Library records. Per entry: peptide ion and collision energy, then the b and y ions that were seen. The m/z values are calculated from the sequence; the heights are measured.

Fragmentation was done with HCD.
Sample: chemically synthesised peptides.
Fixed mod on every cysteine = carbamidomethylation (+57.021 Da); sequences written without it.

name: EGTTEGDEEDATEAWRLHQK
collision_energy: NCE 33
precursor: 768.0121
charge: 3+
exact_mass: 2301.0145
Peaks
892.914 999 [y15++]
957.435 390 [y16++]
806.889 270 [y13++]
620.333 200 [y10++]
864.403 170 [y14++]
742.368 150 [y12++]
938.532 150 [y7+]
1007.959 150 [y17++]
412.230 130 [y3+]
275.171 120 [y2+]
677.847 120 [y11++]
867.495 120 [y6+]
1168.622 120 [y9+]
187.071 110 [b2+]
1067.574 110 [y8+]
681.415 100 [y5+]
288.119 90 [b3+]
584.815 70 [y9++]
1239.659 60 [y10+]
147.113 50 [y1+]
525.314 50 [y4+]
1354.686 40 [y11+]
389.167 20 [b4+]
534.291 20 [y8++]
1058.483 20 [y18++]
1483.729 20 [y12+]
END

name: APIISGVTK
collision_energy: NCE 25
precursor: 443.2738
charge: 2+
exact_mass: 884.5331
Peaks
407.755 999 [y8++]
169.097 230 [b2+]
604.366 230 [y6+]
717.451 200 [y7+]
491.282 150 [y5+]
282.181 100 [b3+]
248.160 40 [y2+]
359.229 30 [y7++]
404.250 30 [y4+]
814.503 30 [y8+]
147.113 20 [y1+]
395.265 20 [b4+]
END

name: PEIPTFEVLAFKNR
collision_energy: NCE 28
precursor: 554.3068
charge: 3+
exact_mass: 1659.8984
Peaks
661.367 999 [y11++]
227.103 480 [b2+]
717.909 300 [y12++]
340.187 170 [b3+]
635.362 170 [y5+]
748.446 110 [y6+]
564.325 100 [y4+]
782.430 70 [y13++]
814.398 70 [b7+]
374.727 40 [y6++]
417.257 40 [y3+]
562.317 40 [y9++]
612.840 40 [y10++]
847.515 40 [y7+]
913.467 40 [b8+]
318.185 30 [y5++]
424.261 30 [y7++]
289.162 20 [y2+]
538.287 20 [b5+]
685.356 20 [b6+]
976.557 20 [y8+]
1123.626 20 [y9+]
175.119 10 [y1+]
282.666 10 [y4++]
1224.674 10 [y10+]
END

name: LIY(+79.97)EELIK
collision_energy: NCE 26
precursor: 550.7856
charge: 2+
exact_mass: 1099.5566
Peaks
874.396 999 [y6+]
494.244 330 [y7++]
227.175 200 [b2+]
987.480 200 [y7+]
147.113 110 [y1+]
728.290 110 [b5+]
470.205 100 [b3+]
841.374 80 [b6+]
631.366 60 [y5+]
260.197 50 [y2+]
373.281 40 [y3+]
502.324 30 [y4+]
599.248 20 [b4+]
954.458 20 [b7+]
END